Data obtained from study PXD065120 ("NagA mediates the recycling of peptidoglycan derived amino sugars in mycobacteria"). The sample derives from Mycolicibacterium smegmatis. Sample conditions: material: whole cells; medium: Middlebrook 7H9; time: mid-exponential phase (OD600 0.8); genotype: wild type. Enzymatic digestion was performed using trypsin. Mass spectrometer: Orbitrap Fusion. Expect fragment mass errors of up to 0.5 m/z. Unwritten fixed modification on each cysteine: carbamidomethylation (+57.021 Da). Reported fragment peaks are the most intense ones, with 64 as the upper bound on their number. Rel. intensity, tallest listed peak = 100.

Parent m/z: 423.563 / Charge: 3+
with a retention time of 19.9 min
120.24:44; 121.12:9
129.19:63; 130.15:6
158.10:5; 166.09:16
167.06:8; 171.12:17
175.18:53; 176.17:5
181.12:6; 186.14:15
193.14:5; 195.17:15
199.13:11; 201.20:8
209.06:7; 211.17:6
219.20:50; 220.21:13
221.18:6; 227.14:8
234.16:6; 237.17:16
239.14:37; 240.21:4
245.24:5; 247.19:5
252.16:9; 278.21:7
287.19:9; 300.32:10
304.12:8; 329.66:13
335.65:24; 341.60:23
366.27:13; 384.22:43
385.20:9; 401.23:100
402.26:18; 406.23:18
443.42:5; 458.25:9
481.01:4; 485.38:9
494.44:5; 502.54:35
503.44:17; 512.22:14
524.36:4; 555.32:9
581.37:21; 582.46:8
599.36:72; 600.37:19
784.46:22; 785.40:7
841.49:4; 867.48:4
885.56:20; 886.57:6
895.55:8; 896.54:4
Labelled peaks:
* 175.18 = y1
* 304.12 = y2
* 401.23 = y3
* 201.20 = y3(2+)
* 599.36 = y5
* 300.32 = y5(2+)
* 784.46 = y7
* 885.56 = y8
* 443.42 = y8(2+)
* 512.22 = y9(2+)
* 341.60 = y9(3+)
* 247.19 = b2
* 485.38 = b4
* 158.10 = y1-NH3
* 287.19 = y2-NH3
* 581.37 = y5-H2O
* 867.48 = y8-H2O
* 366.27 = b3-H2O
* 524.36 = b5-H2O
* 219.20 = a2
* 384.22 = b3 or b7(2+)
* 120.24 = Imm-F
* 402.26 = y3+i
* 582.46 = y5-H2O+i
* 600.37 = y5+i
* 785.40 = y7+i
* 886.57 = y8+i
Putative peptide: FVHTGKPTPER - 99%
PTMs: none | Calculated mass: 1267.6673 Da | Matched intensity: 57% | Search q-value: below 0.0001 | Organism: Mycolicibacterium smegmatis